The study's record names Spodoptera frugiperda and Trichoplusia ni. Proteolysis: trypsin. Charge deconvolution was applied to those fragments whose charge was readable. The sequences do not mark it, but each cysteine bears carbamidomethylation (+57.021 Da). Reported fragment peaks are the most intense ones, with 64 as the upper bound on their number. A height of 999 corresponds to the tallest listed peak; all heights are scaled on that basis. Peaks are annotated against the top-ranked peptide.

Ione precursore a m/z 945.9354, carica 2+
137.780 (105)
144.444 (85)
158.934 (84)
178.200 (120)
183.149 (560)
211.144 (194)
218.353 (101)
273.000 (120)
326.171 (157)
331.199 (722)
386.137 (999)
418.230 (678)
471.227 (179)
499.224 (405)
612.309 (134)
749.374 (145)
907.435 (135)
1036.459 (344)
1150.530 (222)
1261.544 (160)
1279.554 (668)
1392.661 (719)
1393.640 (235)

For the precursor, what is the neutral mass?
The calculation (m/z − 1.00728) × 2 returns 1889.856 Da.

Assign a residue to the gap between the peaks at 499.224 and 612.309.
The gap comes to 113.085. The residue that fits is leucine or isoleucine (L/I), residue mass 113.084.

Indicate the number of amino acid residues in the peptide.
17 residues long.

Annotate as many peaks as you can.
331.199 (y3), 418.230 (y4), 749.374 (y7), 907.435 (y9), 1036.459 (y10), 1150.530 (y11), 1279.554 (y12), 1392.661 (y13), 386.137 (b3), 499.224 (b4), 612.309 (b5), 1261.544 (y12-H2O), 471.227 (a4), 183.149 (internal-PI-CO), 211.144 (internal-PI), 326.171 (internal-DPI)

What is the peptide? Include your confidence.
[+42.0106]-MDPILENESATTESPSK (confidence 99%)